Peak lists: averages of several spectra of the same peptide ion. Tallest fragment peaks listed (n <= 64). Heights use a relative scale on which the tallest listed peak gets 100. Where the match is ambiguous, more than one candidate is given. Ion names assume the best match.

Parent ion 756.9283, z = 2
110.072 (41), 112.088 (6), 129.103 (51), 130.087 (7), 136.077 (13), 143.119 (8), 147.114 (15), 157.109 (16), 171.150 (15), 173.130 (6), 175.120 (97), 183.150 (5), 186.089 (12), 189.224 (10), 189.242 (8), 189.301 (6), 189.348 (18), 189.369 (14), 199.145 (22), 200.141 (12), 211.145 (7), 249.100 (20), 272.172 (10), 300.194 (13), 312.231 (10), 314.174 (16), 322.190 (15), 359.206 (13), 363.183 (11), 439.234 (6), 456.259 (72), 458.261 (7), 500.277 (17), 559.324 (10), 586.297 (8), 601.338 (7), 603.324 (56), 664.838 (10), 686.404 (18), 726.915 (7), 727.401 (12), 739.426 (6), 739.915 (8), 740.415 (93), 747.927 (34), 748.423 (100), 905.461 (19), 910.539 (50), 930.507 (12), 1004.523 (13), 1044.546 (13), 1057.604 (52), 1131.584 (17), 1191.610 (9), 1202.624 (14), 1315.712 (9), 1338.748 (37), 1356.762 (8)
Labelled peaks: 175.120: y1 +R | 603.324: y5 | 1057.604: y9 | 1356.762: y12 +LAD | 456.259: b4 | 910.539: b8 | 1338.748: b12 | 157.109: y1-H2O | 586.297: y5-NH3 | 439.234: b4-NH3 | 747.927: prec-H2O^2+ | 748.423: prec-NH3^2+ | 200.141: int. KA | 112.088: R-NH3 immonium
Call: RLADLLLDNKADR 90%
Calculated monoisotopic mass: 1511.8420 Da; Backbone bonds with an ion: 4 of 12; Source protein: Multiphosphoryl transfer protein (fruB, P69811); Residues: 250-262; Protein's organism: Escherichia coli; Order not fixed by the main ion series: L2-D4, L5-D8, N9-D12

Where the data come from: The origin of the sample is Escherichia coli. Ions fragmented via HCD.